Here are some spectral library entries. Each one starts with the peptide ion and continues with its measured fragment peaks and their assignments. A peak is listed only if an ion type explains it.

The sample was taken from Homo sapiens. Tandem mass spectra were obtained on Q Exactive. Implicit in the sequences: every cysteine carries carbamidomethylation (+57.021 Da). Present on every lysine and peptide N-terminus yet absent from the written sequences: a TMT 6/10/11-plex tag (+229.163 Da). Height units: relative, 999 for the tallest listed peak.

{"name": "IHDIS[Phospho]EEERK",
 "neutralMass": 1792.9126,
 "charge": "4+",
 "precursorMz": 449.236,
 "data": [[230.170, 999, "cleaved tag"], [110.072, 653, "imm H"], [376.276, 454, "y1"], [343.254, 300, "b1"], [315.259, 144, "a1"], [240.660, 139, "b2^2+"], [298.174, 89, "b3^2+"], [595.342, 86, "b3"], [112.087, 70, "imm R-NH3"], [480.313, 59, "b2"], [102.055, 56, "imm E"], [331.214, 52, "y3^2+"], [266.693, 50, "y2^2+"], [551.308, 43, "y7-H3PO4^2+"], [494.768, 38, "y6-H3PO4^2+"], [608.823, 36, "y8-H3PO4^2+"], [515.350, 29, "y2-NH3"]]}
Confidence: 0.99

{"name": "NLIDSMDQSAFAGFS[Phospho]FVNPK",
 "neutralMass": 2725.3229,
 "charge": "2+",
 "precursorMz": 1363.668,
 "data": [[473.329, 999, "y2"], [230.171, 759, "cleaved tag"], [376.276, 487, "y1"], [685.409, 397, "b4"], [344.214, 326, "b1"], [120.081, 304, "imm F"], [457.297, 281, "b2"], [587.372, 209, "y3"], [570.383, 176, "b3"], [429.302, 174, "a2"], [1018.514, 152, "b7"], [772.441, 87, "b5"], [316.219, 70, "a1"], [1106.621, 62, "y8-H3PO4"], [833.509, 33, "y5"], [569.362, 27, "y3-H2O"], [903.478, 26, "b6"], [1522.743, 24, "b12"], [1177.657, 23, "y9-H3PO4"], [1286.625, 22, "b10-H2O"], [1146.565, 22, "b8"]]}
Confidence: 0.98

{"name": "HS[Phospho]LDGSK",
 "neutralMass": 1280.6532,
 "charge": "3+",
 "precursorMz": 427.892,
 "data": [[230.170, 999, "cleaved tag"], [376.276, 576, "y1"], [520.331, 236, "y3"], [436.251, 196, "b2-H3PO4"], [110.072, 189, "imm H"], [463.308, 156, "y2"], [332.684, 105, "b4-H3PO4^2+"], [367.229, 99, "b1"], [635.357, 88, "y4"], [184.118, 84, "b1^2+"], [218.629, 78, "b2-H3PO4^2+"], [617.346, 55, "y4-H2O"], [339.235, 41, "a1"]]}
Confidence: 0.99

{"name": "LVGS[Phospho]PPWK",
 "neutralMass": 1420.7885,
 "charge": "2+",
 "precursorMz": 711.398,
 "data": [[230.170, 999, "cleaved tag"], [376.276, 702, "y1"], [568.366, 462, "b4-H3PO4"], [756.461, 367, "y4"], [343.254, 360, "b1"], [315.259, 217, "a1"], [442.323, 163, "b2"], [659.407, 128, "y3"], [499.344, 85, "b3"], [662.413, 70, "p-H3PO4^2+"], [562.356, 58, "y2"], [882.502, 53, "y6-H3PO4"], [414.329, 48, "a2"], [159.092, 42, "imm W"], [665.421, 26, "b5-H3PO4"], [195.113, 26, "PP internal"]]}
Confidence: 0.99